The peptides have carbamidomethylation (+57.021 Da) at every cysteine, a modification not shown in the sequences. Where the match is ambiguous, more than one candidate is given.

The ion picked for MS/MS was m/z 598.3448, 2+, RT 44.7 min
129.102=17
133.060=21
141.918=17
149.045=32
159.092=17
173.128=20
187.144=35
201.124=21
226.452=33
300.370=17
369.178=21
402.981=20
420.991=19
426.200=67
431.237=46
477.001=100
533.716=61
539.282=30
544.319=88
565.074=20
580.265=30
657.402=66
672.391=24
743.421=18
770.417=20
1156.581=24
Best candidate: (-17.03)-QISGGLLLQQR - 0.99
PTMs: cyclisation to pyroglutamate on the N-terminus
Chemical formula: C52H90N16O16
Theoretical neutral mass: 1194.6721 Da
Error: +2.5 ppm
Backbone bonds with an ion: 5 of 10
Residues whose order the peaks leave open: Q1-G4, Q9-R11
Labelled peaks: 369.178 b4, 426.200 b5, 431.237 y3, 539.282 b6, 544.319 y4, 657.402 y5

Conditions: The study examines the function of DivIVA-domain proteins of Mycobacterium smegmatis, here the interaction partners of Msm5083 in lipid biogenesis. Anti-FLAG immunoprecipitates from a strain expressing 3XFLAG-tagged Msm5083 and from a control strain carrying the empty 3XFLAG vector, both grown 12 h, were compared in four biological replicates each. The sample was digested using trypsin. Fragmentation by HCD; spectra measured on orbitrap.